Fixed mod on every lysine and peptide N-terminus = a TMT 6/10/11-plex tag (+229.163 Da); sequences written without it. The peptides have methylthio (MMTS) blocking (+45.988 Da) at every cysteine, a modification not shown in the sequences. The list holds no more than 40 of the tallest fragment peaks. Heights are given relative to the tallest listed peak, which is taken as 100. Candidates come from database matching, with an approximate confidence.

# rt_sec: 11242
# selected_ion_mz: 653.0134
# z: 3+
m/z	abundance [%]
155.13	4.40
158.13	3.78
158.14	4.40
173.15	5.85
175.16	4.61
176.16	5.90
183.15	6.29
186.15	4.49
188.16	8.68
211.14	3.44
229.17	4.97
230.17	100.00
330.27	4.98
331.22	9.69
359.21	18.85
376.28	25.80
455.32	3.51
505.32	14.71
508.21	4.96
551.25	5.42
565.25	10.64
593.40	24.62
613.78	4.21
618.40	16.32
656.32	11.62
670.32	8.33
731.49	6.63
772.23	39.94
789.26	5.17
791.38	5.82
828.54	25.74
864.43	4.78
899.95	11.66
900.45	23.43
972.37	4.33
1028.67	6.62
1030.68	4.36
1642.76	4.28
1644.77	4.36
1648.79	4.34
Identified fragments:
y1 +K: 376.28
y2 +E: 505.32
y3 +L: 618.40
y4 +I: 731.49
y5 +P: 828.54
y6++ +K: 593.40
b1 +E: 359.21
b2 +C: 508.21
b4 +CD: 772.23
b5++ +K: 565.25
b6++ +P: 613.78
b7++ +I: 670.32
b9++ +LE: 791.38
a1: 331.22
internal PI-CO: 183.15
internal PI: 211.14
internal KP: 455.32
intact tag: 230.17
Sequence: ECCDKPILEK
Estimated confidence: fair
Alternatives: ECCDKPLLEK (speculative)
Mass alone cannot separate the I and L versions.

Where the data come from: organism=Oryctolagus cuniculus. The sample: strain: New Zealand White; material: left ventricular myocardium; tmt channels: daunorubicin-treated and saline control, 3 animals each. Digest: trypsin. For these measurements the instrument was Q Exactive and fragmentation was done by HCD.